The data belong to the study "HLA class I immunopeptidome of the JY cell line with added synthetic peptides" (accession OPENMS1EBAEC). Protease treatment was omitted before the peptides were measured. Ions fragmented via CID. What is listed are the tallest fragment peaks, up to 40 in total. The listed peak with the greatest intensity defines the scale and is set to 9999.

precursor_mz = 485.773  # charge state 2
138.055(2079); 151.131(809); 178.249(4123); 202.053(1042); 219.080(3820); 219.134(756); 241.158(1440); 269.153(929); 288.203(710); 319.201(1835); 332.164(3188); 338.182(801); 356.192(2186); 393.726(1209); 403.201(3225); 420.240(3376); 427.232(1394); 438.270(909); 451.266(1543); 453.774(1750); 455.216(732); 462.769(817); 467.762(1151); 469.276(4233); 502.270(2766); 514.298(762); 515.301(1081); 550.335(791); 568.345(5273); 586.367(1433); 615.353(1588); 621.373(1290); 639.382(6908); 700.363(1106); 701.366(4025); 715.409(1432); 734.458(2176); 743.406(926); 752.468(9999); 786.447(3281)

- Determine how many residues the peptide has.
  Peptide length = 9 residues.

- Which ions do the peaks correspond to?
  - y2 +TV, 219.13
- y3 +H, 356.19
- y4 +L, 469.28
- y5 +V, 568.35
- y6 +A, 639.38
- y7 +L, 752.47
- b2 +AM(ox), 219.08
- b3 +L, 332.16
- b4 +A, 403.20
- b5 +V, 502.27
- b6 +L, 615.35
- b8(2+) +HT, 427.23
- y3-H2O, 338.18
- y4-H2O, 451.27
- y5-H2O, 550.34
- y6-H2O, 621.37
- y7-H2O, 734.46
- b5-CH4SO, 438.27
- p-CH4SO(2+), 453.77

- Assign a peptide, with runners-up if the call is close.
  AM(ox)LAVLHTV - 0.99

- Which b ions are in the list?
  b2, b3, b4, b5, b6 and b8.